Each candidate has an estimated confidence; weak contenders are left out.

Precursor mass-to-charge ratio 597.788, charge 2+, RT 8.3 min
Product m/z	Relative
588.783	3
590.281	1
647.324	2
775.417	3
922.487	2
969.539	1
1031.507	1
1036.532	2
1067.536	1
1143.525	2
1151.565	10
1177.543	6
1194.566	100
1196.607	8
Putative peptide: (+43.01)-DNFKEELEK
Confidence in the match: very low, 35%
Next best: none
Neutral mass: 1193.561 Da
Ions assigned: 588.783 (prec-H2O++); 647.324 (y5); 775.417 (y6); 922.487 (y7); 1036.532 (y8); 1194.566 (prec)

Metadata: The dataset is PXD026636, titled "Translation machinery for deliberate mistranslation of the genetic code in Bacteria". The sample material stems from Escherichia coli. Affinity-purified GFP-mCherry from E. coli; reduction, alkylation, trypsin and chymotrypsin digestion; nanoElute nanoLC on 15 cm C18 column, 21 min gradient; timsTOF Pro with trapped ion mobility. The sample: material: affinity-purified GFP-mCherry reporter protein; extract: trypsin and chymotrypsin digest. For digestion, trypsin was used. Which instrument? timsTOF Pro.